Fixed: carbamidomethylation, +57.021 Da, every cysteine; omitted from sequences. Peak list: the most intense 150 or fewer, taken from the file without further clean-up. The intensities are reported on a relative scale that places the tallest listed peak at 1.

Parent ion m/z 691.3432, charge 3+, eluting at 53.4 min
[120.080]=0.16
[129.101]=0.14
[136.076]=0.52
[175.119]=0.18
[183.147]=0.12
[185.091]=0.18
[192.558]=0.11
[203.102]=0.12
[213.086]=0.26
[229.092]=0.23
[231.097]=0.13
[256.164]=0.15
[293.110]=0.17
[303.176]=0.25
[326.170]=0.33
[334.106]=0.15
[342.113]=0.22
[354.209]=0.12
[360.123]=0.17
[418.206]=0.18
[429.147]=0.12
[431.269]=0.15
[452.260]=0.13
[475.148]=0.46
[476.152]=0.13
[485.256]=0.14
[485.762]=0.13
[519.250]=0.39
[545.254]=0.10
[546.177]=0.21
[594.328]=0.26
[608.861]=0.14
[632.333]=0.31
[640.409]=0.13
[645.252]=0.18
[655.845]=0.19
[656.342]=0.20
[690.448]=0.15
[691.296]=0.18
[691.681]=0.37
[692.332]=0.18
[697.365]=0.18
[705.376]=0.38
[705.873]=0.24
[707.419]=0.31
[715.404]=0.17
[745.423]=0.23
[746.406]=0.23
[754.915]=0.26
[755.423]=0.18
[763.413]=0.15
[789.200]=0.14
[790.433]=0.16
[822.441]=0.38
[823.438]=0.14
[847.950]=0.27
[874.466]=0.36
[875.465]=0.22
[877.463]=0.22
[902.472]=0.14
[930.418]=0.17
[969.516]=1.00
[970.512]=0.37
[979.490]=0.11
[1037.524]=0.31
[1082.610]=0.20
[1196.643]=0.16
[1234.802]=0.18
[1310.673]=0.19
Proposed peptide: ETM(ox)DAVVNNIFDLYAGKR, probability 0.99
Formula: C90H142N24O30S | Precursor error: +1.6 ppm | Share of listed intensity explained: 56% | Bonds covered: 14 of 17 | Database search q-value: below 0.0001 | Protein: T-complex protein 1 subunit theta (cct-8, Q9N358)
Fragment annotation: 120.08 [Imm-F], 136.08 [Imm-Y], 175.12 [y1], 203.10 [a2], 213.09 [b2-18], 229.09 [NN internal], 231.10 [b2], 334.11 [M(ox)DA internal], 354.21 [y6^2+], 360.12 [b3-18], 431.27 [y4], 475.15 [b4-18], 476.15 [b4-18 iso1], 485.26 [y8^2+], 485.76 [y8^2+ iso1], 546.18 [b5-18], 594.33 [y5], 645.25 [b6-18], 655.85 [y11^2+], 656.34 [y11^2+ iso1], 705.38 [y12^2+], 705.87 [y12^2+ iso1], 707.42 [y6], 746.41 [y13-17^2+], 754.92 [y13^2+], 755.42 [y13^2+ iso1], 790.43 [y14^2+], 822.44 [y7], 823.44 [y7 iso1], 847.95 [y15^2+], 969.52 [y8], 970.51 [y8 iso1], 1082.61 [y9], 1196.64 [y10], 1310.67 [y11]

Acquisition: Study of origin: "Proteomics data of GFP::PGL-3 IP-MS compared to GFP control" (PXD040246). Organism: Caenorhabditis elegans. Sample details: material: embryos; treatment: heat stress (26 °C); extract: GFP-Trap immunoprecipitation. Proteins were subjected to digestion with trypsin. Which instrument and fragmentation? Orbitrap Exploris 480 and HCD.